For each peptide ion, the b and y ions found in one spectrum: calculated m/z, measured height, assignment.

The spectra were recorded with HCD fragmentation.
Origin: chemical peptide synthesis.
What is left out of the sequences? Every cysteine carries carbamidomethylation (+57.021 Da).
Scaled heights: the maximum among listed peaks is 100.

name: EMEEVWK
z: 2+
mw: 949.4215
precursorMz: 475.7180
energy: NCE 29
mz: [147.113, 261.090, 333.192, 390.133, 411.197, 432.261, 561.303, 690.346, 821.386]
intensity: [41, 5, 100, 3, 3, 41, 44, 76, 9]
ann: ["y1", "b2", "y2", "b3", "y6 2+", "y3", "y4", "y5", "y6"]

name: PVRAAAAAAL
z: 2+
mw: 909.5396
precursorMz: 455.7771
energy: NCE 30
mz: [132.102, 203.139, 248.156, 274.176, 283.674, 319.193, 353.230, 354.711, 390.230, 424.267, 495.304, 566.341, 637.378, 708.415, 779.452]
intensity: [100, 93, 2, 5, 9, 30, 5, 33, 5, 3, 8, 13, 46, 83, 27]
ann: ["y1", "y2", "b5 2+", "y3", "b6 2+", "b7 2+", "b3", "b8 2+", "b9 2+", "b4", "b5", "b6", "b7", "b8", "b9"]

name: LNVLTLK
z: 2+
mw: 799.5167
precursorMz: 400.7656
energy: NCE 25
mz: [147.113, 228.134, 260.197, 327.203, 361.245, 474.329, 541.334, 573.397, 687.440]
intensity: [18, 67, 14, 13, 47, 50, 1, 99, 100]
ann: ["y1", "b2", "y2", "b3", "y3", "y4", "b5", "y5", "y6"]

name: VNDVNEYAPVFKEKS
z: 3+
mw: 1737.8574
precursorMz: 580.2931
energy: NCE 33
mz: [214.119, 234.145, 329.146, 363.187, 417.740, 428.214, 453.258, 491.282, 534.790, 542.257, 599.311, 638.351, 656.333, 671.299, 737.419, 763.380, 820.402, 834.472, 905.509, 1068.572, 1197.615, 1311.658]
intensity: [34, 12, 80, 11, 52, 6, 11, 23, 7, 4, 6, 44, 20, 21, 14, 10, 13, 100, 35, 18, 8, 10]
ann: ["b2", "y2", "b3", "y3", "y7 2+", "b4", "y8 2+", "y4", "y9 2+", "b5", "y10 2+", "y5", "y11 2+", "b6", "y6", "y13 2+", "y14 2+", "y7", "y8", "y9", "y10", "y11"]

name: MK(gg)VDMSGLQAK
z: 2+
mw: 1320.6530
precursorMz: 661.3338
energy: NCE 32
mz: [147.113, 218.150, 346.208, 374.186, 459.293, 473.254, 516.314, 588.281, 595.814, 603.346, 719.321, 734.387, 849.413, 863.375, 948.482, 976.459, 1190.620]
intensity: [18, 15, 13, 19, 4, 18, 11, 7, 13, 16, 3, 24, 65, 6, 100, 5, 4]
ann: ["y1", "y2", "y3", "b2", "y4", "b3", "y5", "b4", "y10 2+", "y6", "b5", "y7", "y8", "b7", "y9", "b8", "y10"]

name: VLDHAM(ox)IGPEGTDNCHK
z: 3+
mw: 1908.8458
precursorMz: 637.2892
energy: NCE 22
mz: [147.113, 213.160, 279.626, 284.172, 328.187, 337.140, 342.163, 387.664, 398.705, 416.174, 427.215, 444.202, 465.246, 475.742, 529.222, 536.283, 540.263, 557.733, 558.245, 568.774, 614.275, 619.298, 673.272, 676.811, 683.318, 687.792, 723.311, 774.320, 791.840, 796.402, 813.848, 831.341, 849.354, 853.424, 882.377, 905.896, 960.384, 1057.437, 1079.519, 1114.458, 1352.615]
intensity: [11, 18, 21, 5, 8, 4, 9, 8, 6, 40, 49, 5, 8, 9, 100, 9, 36, 65, 37, 15, 19, 13, 23, 5, 32, 8, 17, 21, 15, 37, 4, 65, 52, 72, 14, 6, 13, 46, 13, 9, 5]
ann: ["y1", "b2", "y4 2+", "y2", "b3", "y5 2+", "b6 2+", "y6 2+", "b7 2+", "y7 2+", "b8 2+", "y3", "b4", "b9 2+", "y9 2+", "b5", "b10 2+", "y10 2+", "y4", "b11 2+", "y11 2+", "b12 2+", "y5", "b13 2+", "b6", "y12 2+", "y13 2+", "y6", "y14 2+", "b7", "b15 2+", "y7", "y15 2+", "b8", "b16 2+", "y16 2+", "y8", "y9", "b10", "y10", "b13"]

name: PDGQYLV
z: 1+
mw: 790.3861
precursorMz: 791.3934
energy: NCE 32
mz: [213.087, 270.108, 398.167, 561.230, 674.314]
intensity: [18, 33, 100, 49, 22]
ann: ["b2", "b3", "b4", "b5", "b6"]

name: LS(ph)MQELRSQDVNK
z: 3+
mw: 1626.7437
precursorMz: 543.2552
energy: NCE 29
mz: [147.113, 261.156, 281.090, 360.224, 423.725, 475.251, 480.267, 544.788, 603.310, 608.818, 674.338, 690.342, 757.837, 846.443, 959.527, 1088.569]
intensity: [42, 59, 20, 64, 16, 13, 63, 67, 9, 100, 96, 13, 49, 7, 11, 12]
ann: ["y1", "y2", "b2", "y3", "y7 2+", "y4", "y8 2+", "y9 2+", "y5", "y10 2+", "y11 2+", "y6", "y12 2+", "y7", "y8", "y9"]

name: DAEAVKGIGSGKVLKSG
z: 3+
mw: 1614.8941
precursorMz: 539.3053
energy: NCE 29
mz: [163.071, 187.071, 252.163, 291.166, 316.114, 316.211, 344.721, 387.151, 388.237, 404.250, 416.748, 473.290, 486.219, 501.801, 503.319, 565.848, 606.833, 615.382, 631.414, 650.901, 663.375, 671.336, 688.435, 715.422, 727.422, 750.941, 775.467, 784.420, 832.489, 928.473, 945.573, 985.495, 1002.594, 1113.590, 1130.689, 1212.658, 1325.742]
intensity: [45, 100, 2, 21, 50, 5, 10, 41, 11, 16, 17, 2, 14, 24, 23, 64, 8, 39, 4, 71, 6, 10, 7, 69, 21, 3, 4, 6, 16, 1, 2, 2, 12, 1, 2, 1, 1]
ann: ["y2", "b2", "y5 2+", "y3", "b3", "y6 2+", "y7 2+", "b4", "y8 2+", "y4", "y9 2+", "y10 2+", "b5", "y11 2+", "y5", "y12 2+", "b13 2+", "y13 2+", "y6", "y14 2+", "b14 2+", "b7", "y7", "y15 2+", "b15 2+", "y16 2+", "y8", "b8", "y9", "b10", "y10", "b11", "y11", "b12", "y12", "b13", "b14"]

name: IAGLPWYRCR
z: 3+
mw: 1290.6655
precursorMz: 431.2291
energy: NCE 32
mz: [175.119, 185.128, 242.150, 335.150, 469.227, 491.251, 525.769, 554.279, 589.798, 654.314, 840.393, 937.446]
intensity: [9, 7, 6, 2, 45, 1, 4, 55, 100, 3, 2, 5]
ann: ["y1", "b2", "b3", "y2", "y6 2+", "y3", "y7 2+", "y8 2+", "y9 2+", "y4", "y5", "y6"]

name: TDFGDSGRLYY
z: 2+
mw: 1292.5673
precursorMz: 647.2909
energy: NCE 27
mz: [182.081, 217.082, 345.145, 364.150, 475.222, 539.254, 671.351, 758.383, 836.353, 873.410, 930.432, 949.437, 1077.500, 1112.501, 1192.527]
intensity: [85, 59, 23, 8, 5, 20, 21, 50, 9, 45, 100, 50, 75, 26, 7]
ann: ["y1", "b2", "y2", "b3", "b9 2+", "y9 2+", "y5", "y6", "b8", "y7", "y8", "b9", "y9", "b10", "y10"]

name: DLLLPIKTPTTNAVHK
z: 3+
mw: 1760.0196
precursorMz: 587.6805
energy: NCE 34
mz: [147.113, 229.118, 284.172, 342.202, 383.240, 434.238, 454.277, 455.286, 484.762, 548.809, 568.320, 605.351, 653.878, 654.382, 669.368, 710.420, 766.962, 770.416, 867.468, 968.516, 1096.611, 1209.695, 1306.748, 1307.757]
intensity: [13, 100, 20, 59, 5, 5, 2, 4, 3, 20, 3, 4, 57, 32, 6, 22, 6, 7, 59, 32, 16, 3, 2, 2]
ann: ["y1", "b2", "y2", "b3", "y3", "y8 2+", "y4", "b4", "y9 2+", "y10 2+", "y5", "y11 2+", "y12 2+", "b12 2+", "y6", "y13 2+", "y14 2+", "y7", "y8", "y9", "y10", "y11", "y12", "b12"]

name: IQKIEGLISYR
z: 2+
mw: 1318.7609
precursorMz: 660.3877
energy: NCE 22
mz: [175.119, 242.150, 370.245, 425.214, 483.329, 538.298, 539.816, 603.846, 612.372, 708.404, 782.477, 837.446, 895.561, 950.531, 1078.625]
intensity: [7, 55, 19, 12, 25, 8, 100, 22, 14, 30, 7, 55, 9, 63, 53]
ann: ["y1", "b2", "b3", "y3", "b4", "y4", "y9 2+", "y10 2+", "b5", "y6", "b7", "y7", "b8", "y8", "y9"]

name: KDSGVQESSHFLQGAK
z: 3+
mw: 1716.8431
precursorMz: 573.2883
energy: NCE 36
mz: [147.113, 218.150, 244.129, 275.171, 308.158, 331.161, 388.183, 400.724, 403.230, 444.240, 487.251, 487.756, 516.314, 528.241, 552.278, 601.775, 615.310, 616.307, 658.318, 663.382, 665.841, 694.352, 722.347, 737.868, 744.352, 750.857, 786.376, 795.381, 800.441, 831.384, 887.473, 918.416, 974.505, 1055.475, 1103.548, 1231.607]
intensity: [63, 24, 39, 69, 2, 35, 8, 31, 41, 8, 33, 10, 73, 45, 6, 16, 18, 18, 16, 100, 8, 16, 2, 22, 10, 10, 8, 22, 43, 6, 33, 26, 61, 14, 43, 24]
ann: ["y1", "y2", "b2", "y3", "b6 2+", "b3", "b4", "y7 2+", "y4", "y8 2+", "b5", "y9 2+", "y5", "b10 2+", "y10 2+", "b11 2+", "b6", "y11 2+", "b12 2+", "y6", "y12 2+", "y13 2+", "b13 2+", "y14 2+", "b7", "b14 2+", "b15 2+", "y15 2+", "y7", "b8", "y8", "b9", "y9", "b10", "y10", "y11"]